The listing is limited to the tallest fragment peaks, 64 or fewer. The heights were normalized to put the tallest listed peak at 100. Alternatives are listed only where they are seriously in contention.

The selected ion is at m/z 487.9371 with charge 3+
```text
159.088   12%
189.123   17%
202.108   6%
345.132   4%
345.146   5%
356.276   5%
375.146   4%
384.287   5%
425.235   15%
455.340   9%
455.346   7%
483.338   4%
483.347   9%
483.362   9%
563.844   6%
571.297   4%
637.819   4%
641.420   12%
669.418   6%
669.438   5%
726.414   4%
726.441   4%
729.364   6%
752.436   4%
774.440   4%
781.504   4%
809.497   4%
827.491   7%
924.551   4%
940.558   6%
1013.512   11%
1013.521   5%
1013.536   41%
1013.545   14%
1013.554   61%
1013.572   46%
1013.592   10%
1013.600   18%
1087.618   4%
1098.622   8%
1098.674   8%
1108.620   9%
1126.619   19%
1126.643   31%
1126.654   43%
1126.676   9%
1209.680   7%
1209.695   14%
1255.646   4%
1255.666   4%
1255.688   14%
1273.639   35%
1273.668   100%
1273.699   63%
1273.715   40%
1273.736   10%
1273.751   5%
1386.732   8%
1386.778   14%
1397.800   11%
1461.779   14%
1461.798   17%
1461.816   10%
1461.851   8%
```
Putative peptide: RKVVWGTADIM[+15.9949]IG (prob. 0.99)
PTMs: oxidation on M11; Chemical formula: C65H108N18O18S; Precursor error: +5.8 ppm; Bond coverage: 8 of 12; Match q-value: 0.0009; Protein: Matrilysin (MMP7, P09237); Position in protein: 145-157; Taxon: Homo sapiens
Fragment ions:
189.123  y2
345.146  int(GTAD)
356.276  a3
455.346  a4
483.338  b4
641.420  a5
669.418  b5
726.441  b6
809.497  b7-H2O
827.491  b7
1013.554  b9
1108.620  b10-H2O
1126.643  b10
1209.680  b11-CH4SO
1255.666  b11-H2O
1273.668  b11
1386.778  b12
1461.798  precursor

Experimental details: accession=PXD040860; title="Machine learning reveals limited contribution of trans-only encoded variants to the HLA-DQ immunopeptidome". Sample from Homo sapiens. The workflow contained no protease digestion step. For these measurements the instrument was TripleTOF 5600.